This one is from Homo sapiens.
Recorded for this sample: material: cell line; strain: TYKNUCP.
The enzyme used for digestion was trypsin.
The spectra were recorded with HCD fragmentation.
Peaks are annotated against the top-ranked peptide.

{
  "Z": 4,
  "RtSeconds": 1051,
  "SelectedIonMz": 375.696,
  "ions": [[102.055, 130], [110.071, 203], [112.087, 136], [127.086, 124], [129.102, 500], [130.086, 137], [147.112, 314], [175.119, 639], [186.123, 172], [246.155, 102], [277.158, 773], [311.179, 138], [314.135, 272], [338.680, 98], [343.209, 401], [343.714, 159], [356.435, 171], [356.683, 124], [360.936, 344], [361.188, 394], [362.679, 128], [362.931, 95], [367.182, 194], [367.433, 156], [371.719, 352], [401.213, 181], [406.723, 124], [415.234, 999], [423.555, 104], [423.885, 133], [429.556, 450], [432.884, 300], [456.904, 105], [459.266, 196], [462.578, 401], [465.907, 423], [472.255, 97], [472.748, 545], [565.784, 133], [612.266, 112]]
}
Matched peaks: Imm-E at 102.06 | Imm-R-NH3 at 112.09 | y1 at 175.12 | a2 at 186.12 | y7+++ at 277.16 | y5++ at 343.21 | y6++ at 371.72 | y3 at 401.21 | y7-NH3++ at 406.72 | y7++ at 415.23 | y11+++ at 429.56 | y12+++ at 462.58 | y8++ at 472.75 | y10++ at 565.78
ID: NVRGEDSGRKPER
Chance of being right: 99%
Alternative assignments: -
Modifications: none | Calculated monoisotopic mass: 1498.7601 Da | Source protein: Death-associated protein kinase 3 (DAPK3, O43293) | Position in protein: 282-294 | Measured neutral mass: 1498.755 Da